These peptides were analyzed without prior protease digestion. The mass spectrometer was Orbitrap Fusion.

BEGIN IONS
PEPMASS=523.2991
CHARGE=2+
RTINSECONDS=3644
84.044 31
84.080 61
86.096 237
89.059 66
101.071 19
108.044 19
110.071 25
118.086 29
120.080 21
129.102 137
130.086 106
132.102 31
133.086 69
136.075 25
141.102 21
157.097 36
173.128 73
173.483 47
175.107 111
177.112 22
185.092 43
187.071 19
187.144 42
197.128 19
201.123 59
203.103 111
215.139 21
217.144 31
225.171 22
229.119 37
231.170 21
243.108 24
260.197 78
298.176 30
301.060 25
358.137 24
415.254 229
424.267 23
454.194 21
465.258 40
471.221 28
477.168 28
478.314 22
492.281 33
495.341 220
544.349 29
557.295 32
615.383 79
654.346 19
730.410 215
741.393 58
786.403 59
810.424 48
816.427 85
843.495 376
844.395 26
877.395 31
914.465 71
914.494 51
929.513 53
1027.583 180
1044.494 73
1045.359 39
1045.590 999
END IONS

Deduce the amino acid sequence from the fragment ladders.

The precursor sits at m/z 523.2991 with charge 2+, so the neutral mass is 1044.584 Da.

y ladder, starting at 19.018 for water plus a proton, read from the C-terminus:
y1 132.102: +113.084 = L/I
y2 260.197: +128.095 = K
y(n) 544.349: +284.152 = a gap that may be Q + R (this step gives no order)
y(n) 615.383: +71.034 = A
y(n) 730.410: +115.027 = D
y(n) 843.495: +113.085 = L/I
Subtracting the last y ion from MH+: 202.10 = a gap that may be A + M, or C + V, or T + T (this step gives no order)

b ions read from the N-terminal end; the starting point is a proton (1.007):
b2 203.103: +202.096 = a gap that may be A + M, or C + V, or T + T (this step gives no order)
b(n) 786.403: +583.300 = a gap of unknown composition
b(n) 914.494: +128.091 = K
Between the last b ion and the whole peptide (MH+ - H2O): 113.09 = L/I

So far the sequence reads <gap 202.096>LDA<gap 284.152>KL, with masses in place of the unread parts. L is written for L/I.

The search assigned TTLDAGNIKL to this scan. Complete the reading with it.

The gap of 202.096 is TT, calculated 202.095.
The gap of 284.152 is GNI, calculated 284.148.
Calculated mass 1044.582 Da; observed 1044.584 Da.

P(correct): 99%
Annotated peaks: y1 at 132.10, y2 at 260.20, y5 at 544.35, y6 at 615.38, y7 at 730.41, y8 at 843.50, b2 at 203.10, b8 at 786.40, b9 at 914.49, b2-H2O at 185.09, b3-H2O at 298.18, a2 at 175.11, precursor at 1045.59, int(AGN) at 243.11, int(DAGN) at 358.14, K-NH3 immonium at 84.08, L/I immonium at 86.10